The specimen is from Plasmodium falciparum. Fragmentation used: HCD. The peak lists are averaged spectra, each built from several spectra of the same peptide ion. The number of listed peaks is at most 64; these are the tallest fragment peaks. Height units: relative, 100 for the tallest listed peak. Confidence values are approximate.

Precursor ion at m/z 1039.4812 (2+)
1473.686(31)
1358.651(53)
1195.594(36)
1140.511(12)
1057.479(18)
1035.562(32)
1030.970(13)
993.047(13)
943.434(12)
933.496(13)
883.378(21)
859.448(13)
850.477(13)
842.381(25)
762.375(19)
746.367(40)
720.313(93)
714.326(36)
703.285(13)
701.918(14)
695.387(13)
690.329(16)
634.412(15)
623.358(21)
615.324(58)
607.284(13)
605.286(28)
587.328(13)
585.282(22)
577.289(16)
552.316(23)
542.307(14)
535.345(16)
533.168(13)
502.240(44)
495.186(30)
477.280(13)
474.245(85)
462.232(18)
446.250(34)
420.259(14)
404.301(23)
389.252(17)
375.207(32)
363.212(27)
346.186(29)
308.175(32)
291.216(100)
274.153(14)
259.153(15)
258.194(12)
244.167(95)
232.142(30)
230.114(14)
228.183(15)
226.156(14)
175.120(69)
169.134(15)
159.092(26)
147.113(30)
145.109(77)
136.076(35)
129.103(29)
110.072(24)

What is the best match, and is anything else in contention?
(itraq4)-SNQMDYC(cam)GQNLAYTIR
Match confidence: almost certain
Alternatives: none close

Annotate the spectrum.
175.12 is y1, 389.25 is y3, 552.32 is y4, 623.36 is y5, 850.48 is y7, 1035.56 is y9, 1195.59 is y10, 1358.65 is y11, 1473.69 is y12, 232.14 is b1, 346.19 is b2, 474.25 is b3, 605.29 is b4, 720.31 is b5, 883.38 is b6, 703.29 is b5-NH3, 446.25 is a3, 577.29 is a4, 1030.97 is precursor-NH3(2+), 462.23 is internal NLAY, 136.08 is Y immonium, 145.11 is cleaved tag

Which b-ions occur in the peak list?
b1, b2, b3, b4, b5 and b6.